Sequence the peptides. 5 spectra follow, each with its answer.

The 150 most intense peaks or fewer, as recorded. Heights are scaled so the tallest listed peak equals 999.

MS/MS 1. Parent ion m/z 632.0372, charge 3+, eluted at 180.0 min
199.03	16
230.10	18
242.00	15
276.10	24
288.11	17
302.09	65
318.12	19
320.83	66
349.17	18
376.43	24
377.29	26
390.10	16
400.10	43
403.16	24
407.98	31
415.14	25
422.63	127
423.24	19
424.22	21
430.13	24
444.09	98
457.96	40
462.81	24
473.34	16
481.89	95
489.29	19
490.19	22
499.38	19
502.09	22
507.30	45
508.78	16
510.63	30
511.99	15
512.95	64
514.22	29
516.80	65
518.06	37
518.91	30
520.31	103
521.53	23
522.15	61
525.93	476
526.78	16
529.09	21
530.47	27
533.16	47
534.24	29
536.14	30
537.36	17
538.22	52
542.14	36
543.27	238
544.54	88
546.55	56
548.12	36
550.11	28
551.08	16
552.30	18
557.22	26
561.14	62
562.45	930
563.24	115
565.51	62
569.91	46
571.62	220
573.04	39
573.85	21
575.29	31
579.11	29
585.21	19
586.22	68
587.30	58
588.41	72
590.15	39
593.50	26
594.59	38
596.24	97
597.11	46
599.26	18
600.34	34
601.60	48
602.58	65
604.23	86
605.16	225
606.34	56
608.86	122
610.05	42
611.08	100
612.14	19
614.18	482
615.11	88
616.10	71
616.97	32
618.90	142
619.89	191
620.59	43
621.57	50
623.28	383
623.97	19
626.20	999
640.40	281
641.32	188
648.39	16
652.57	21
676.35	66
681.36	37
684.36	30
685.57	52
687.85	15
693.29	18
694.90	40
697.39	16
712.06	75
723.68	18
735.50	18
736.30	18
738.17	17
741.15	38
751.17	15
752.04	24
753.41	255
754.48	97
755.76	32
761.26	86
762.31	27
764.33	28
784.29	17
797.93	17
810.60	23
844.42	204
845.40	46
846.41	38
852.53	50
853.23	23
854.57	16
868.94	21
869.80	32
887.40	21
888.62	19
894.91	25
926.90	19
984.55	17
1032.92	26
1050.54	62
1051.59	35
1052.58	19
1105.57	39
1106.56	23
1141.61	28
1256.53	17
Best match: (+229.16)-TVIPGM(+15.99)PTVIPPGLTR (confidence 99%)
Modifications: a TMT 6/10/11-plex tag on the N-terminus and oxidation on M6; Calculated mass: 1893.0960 Da; Explained intensity: 43%; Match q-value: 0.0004
Identified fragments: y2 (276.10), y10^2 (525.93), y5 (543.27), b9-18^2 (562.45), b9^2 (571.62), b10-18^2 or y12-18^2 (618.90), y6-17 (623.28), prec-18^3 (626.20), b4 or y6 (640.40), y7 (753.41), y7 13C (754.48), b6 (844.42), b6 13C (845.40), y8 (852.53), y10 (1050.54), y10 13C (1051.59), b9 (1141.61)

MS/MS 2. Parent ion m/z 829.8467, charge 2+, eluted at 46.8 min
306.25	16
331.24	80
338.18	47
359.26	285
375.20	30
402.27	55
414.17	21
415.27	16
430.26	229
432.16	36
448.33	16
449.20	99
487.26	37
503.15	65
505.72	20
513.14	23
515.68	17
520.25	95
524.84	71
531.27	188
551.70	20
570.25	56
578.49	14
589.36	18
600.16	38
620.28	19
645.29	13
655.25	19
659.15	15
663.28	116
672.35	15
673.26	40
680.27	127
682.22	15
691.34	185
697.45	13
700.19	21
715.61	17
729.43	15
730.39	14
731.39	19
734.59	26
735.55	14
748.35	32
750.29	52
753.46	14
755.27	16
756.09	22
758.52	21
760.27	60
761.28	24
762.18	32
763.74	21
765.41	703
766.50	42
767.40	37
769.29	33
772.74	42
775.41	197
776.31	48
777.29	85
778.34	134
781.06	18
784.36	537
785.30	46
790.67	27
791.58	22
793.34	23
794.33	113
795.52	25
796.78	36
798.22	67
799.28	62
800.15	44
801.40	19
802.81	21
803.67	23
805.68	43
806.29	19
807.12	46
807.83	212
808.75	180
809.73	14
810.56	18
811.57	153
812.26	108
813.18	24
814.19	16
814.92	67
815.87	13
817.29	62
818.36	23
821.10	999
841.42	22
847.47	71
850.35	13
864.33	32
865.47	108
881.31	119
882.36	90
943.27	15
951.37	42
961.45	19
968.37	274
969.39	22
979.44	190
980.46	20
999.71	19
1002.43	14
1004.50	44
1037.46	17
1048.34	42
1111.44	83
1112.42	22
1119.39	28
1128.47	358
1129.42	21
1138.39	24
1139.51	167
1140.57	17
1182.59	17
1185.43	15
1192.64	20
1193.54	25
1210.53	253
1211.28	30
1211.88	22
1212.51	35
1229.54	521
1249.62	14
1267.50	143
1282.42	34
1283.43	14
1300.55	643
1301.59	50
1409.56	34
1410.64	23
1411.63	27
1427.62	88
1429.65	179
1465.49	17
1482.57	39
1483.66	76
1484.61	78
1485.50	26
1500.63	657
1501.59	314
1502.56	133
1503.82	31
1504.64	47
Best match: (+229.16)-EATC(+57.02)SSNC(+57.02)AGC(+57.02)GR (confidence 99%)
Modifications: a TMT 6/10/11-plex tag on the N-terminus, carbamidomethylation on C4, carbamidomethylation on C8 and carbamidomethylation on C11; Calculated mass: 1657.6810 Da; Explained intensity: 52%; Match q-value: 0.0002
Identified fragments: a1 (331.24), b1 (359.26), y3-17 (375.20), a2 (402.27), b2 (430.26), y4 (449.20), y5 (520.25), b3 (531.27), y6-17 or a4 (663.28), b4-18 (673.26), y6 (680.27), b4 (691.34), a5 (750.29), b5-18 (760.27), b5-18 13C (761.28), y7-17 (777.29), b5 (778.34), y7 (794.33), y7 13C (795.52), prec-18^2 (821.10), b6-18 (847.47), y8-17 (864.33), b6 (865.47), y8 (881.31), y9 (968.37), y9 13C (969.39), b7 (979.44), b7 13C (980.46), a8 or y10-17 (1111.44), y10 (1128.47), y10 13C (1129.42), b8 (1139.51), b8 13C (1140.57), b9-17 (1193.54), b9 (1210.53), y11-17 (1212.51), y11 (1229.54), b10 (1267.50), y12-18 (1282.42), y12 (1300.55), y12 13C (1301.59), b11-18 (1409.56), b11 (1427.62), b12 (1484.61), b12 13C (1485.50)

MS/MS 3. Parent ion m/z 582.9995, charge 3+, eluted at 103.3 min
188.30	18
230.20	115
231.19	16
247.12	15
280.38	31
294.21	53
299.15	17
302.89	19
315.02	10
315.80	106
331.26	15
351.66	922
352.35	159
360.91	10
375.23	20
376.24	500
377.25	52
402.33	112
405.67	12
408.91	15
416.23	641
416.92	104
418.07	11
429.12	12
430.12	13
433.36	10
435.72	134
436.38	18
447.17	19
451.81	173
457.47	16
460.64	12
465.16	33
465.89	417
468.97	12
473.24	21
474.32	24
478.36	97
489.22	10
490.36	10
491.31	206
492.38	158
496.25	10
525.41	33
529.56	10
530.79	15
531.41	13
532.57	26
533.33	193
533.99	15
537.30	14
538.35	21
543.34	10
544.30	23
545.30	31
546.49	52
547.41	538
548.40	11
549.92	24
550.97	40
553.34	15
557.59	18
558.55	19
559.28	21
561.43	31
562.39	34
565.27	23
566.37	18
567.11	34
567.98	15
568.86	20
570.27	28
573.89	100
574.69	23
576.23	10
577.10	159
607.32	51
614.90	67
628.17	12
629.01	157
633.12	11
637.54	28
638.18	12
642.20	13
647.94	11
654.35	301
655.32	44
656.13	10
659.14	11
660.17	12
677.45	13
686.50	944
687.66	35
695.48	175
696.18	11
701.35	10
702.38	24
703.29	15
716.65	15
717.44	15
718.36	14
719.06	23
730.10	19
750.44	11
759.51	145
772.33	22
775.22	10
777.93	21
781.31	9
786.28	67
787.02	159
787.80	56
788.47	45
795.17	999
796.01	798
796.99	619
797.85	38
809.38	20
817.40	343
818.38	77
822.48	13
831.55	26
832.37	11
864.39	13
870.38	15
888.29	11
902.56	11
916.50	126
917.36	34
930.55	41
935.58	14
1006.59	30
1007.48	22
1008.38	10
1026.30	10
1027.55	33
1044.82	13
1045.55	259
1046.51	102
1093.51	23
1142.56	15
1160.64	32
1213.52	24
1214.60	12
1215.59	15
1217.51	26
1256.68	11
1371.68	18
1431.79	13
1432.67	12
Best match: (+229.16)-K(+229.16)DEVYYDK(+229.16) (confidence 99%)
Modifications: a TMT 6/10/11-plex tag on the N-terminus, a TMT 6/10/11-plex tag on K1 and a TMT 6/10/11-plex tag on K8; Calculated mass: 1745.9808 Da; Explained intensity: 49%; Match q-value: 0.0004
Identified fragments: b1^2 (294.21), b2^2 (351.66), y1 (376.24), y1 13C (377.25), b3^2 (416.23), b4^2 (465.89), y2-18 (473.24), y2-17 (474.32), y2 (491.31), b5-18^2 (538.35), b5^2 (547.41), prec-18^3 (577.10), b6^2 (629.01), y3 (654.35), y3 13C (655.32), b7^2 (686.50), b2 (702.38), y4 (817.40), y4 13C (818.38), b3 (831.55), b3 13C (832.37), y5 (916.50), y5 13C (917.36), b4 (930.55), y6-18 (1027.55), y6 (1045.55), y6 13C (1046.51), b5 (1093.51), y7 (1160.64)

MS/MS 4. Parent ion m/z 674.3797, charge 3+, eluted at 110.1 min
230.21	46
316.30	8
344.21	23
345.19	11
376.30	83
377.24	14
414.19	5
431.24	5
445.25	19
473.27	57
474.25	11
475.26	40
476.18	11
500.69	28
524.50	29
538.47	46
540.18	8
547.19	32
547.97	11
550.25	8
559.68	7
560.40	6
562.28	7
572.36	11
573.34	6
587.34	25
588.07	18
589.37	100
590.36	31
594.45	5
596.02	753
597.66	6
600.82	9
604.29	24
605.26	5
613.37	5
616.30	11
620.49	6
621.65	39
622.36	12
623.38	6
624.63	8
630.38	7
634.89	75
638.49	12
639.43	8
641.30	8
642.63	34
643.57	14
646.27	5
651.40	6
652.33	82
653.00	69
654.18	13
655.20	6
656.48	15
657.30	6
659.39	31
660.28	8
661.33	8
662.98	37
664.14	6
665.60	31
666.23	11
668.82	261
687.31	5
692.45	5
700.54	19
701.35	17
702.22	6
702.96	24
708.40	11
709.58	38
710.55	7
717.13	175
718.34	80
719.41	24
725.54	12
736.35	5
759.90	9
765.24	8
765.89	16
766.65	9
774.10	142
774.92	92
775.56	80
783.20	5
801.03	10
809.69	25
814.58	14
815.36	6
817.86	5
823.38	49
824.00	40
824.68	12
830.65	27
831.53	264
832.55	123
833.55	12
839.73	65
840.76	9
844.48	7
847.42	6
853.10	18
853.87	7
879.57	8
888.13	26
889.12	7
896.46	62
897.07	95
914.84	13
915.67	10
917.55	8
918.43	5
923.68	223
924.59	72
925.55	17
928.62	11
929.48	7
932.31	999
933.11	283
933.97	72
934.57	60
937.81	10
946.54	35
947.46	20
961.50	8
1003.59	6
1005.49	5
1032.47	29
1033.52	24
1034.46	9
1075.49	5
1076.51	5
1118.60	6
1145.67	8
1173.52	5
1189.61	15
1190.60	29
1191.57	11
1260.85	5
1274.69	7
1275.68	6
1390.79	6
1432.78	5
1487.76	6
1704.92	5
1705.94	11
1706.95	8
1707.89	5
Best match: (+229.16)-NEMNK(+229.16)DLENVK(+229.16) (confidence 99%)
Modifications: a TMT 6/10/11-plex tag on the N-terminus, a TMT 6/10/11-plex tag on K5 and a TMT 6/10/11-plex tag on K11; Calculated mass: 2020.1232 Da; Explained intensity: 41%; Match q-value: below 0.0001
Identified fragments: b1 (344.21), y1 (376.30), y1 13C (377.24), b2 (473.27), b2 13C (474.25), y2 (475.26), y2 13C (476.18), b5^2 (538.47), y3 (589.37), y3 13C (590.36), b6^2 (596.02), b3 (604.29), b3 13C (605.26), b7^2 or y7^2 (652.33), prec-18^3 (668.82), y8^2 (709.58), b8^2 (717.13), b9^2 (774.10), b10^2 (823.38), y10-18^2 (830.65), y5 (831.53), y5 13C (832.55), y10^2 (839.73), y6 (946.54), y6 13C (947.46), b6 (1190.60), b6 13C (1191.57)

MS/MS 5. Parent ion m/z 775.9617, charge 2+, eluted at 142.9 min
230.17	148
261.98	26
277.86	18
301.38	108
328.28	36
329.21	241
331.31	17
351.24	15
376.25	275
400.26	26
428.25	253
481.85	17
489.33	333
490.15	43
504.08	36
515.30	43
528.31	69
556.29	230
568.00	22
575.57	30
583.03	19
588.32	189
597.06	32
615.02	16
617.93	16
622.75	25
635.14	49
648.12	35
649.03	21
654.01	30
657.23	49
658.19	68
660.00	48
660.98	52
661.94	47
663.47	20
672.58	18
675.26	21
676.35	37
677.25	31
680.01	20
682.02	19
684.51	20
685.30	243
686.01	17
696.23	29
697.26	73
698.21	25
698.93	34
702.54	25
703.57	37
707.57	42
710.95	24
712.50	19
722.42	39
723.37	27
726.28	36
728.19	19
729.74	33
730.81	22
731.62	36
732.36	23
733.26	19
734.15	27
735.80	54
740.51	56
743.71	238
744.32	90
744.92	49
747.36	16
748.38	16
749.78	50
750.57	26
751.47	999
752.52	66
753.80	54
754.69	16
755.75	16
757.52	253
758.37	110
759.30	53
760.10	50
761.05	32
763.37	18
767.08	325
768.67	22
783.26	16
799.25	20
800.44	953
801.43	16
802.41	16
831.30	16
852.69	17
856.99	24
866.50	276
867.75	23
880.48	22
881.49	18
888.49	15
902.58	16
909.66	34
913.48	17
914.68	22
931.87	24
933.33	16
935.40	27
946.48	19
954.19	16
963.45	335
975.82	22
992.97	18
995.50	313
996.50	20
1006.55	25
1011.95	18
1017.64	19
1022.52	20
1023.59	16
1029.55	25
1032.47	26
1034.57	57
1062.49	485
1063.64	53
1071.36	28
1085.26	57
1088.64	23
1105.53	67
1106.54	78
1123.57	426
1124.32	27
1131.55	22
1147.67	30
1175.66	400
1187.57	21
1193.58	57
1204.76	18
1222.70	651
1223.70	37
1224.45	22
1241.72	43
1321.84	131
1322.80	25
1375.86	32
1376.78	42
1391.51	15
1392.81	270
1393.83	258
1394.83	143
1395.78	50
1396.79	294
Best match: (+229.16)-VVQEDYVLK(+229.16) (confidence 99%)
Modifications: a TMT 6/10/11-plex tag on the N-terminus and a TMT 6/10/11-plex tag on K9; Calculated mass: 1549.9121 Da; Explained intensity: 59%; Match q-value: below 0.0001
Identified fragments: b1 (329.21), y1 (376.25), a2 (400.26), b2 (428.25), y2 (489.33), y2 13C (490.15), a3 (528.31), b3 (556.29), y3 (588.32), b4 (685.30), y4 (751.47), y4 13C (752.52), prec-18^2 (767.08), b5 (800.44), b5 13C (801.43), y5 (866.50), b6 (963.45), y6 (995.50), y6 13C (996.50), a7 (1034.57), b7 (1062.49), b7 13C (1063.64), y7-18 (1105.53), y7-17 (1106.54), y7 (1123.57), b8 (1175.66), y8 (1222.70), y8 13C (1223.70)

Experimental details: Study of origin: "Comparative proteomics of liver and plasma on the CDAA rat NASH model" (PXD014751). Taxonomy: Rattus norvegicus. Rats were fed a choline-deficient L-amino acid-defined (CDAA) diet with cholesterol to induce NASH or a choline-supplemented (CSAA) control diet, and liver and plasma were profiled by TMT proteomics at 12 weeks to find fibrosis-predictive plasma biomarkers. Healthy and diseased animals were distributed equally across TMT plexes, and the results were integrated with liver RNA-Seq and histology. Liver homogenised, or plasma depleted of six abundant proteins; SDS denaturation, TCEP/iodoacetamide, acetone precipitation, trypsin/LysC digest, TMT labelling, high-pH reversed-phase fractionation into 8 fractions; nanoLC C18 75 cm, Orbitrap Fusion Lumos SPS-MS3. Protein digestion was performed with trypsin. How were the spectra acquired? On Orbitrap Fusion Lumos, using CID. The fragment scans are low resolution (about ±0.5 m/z).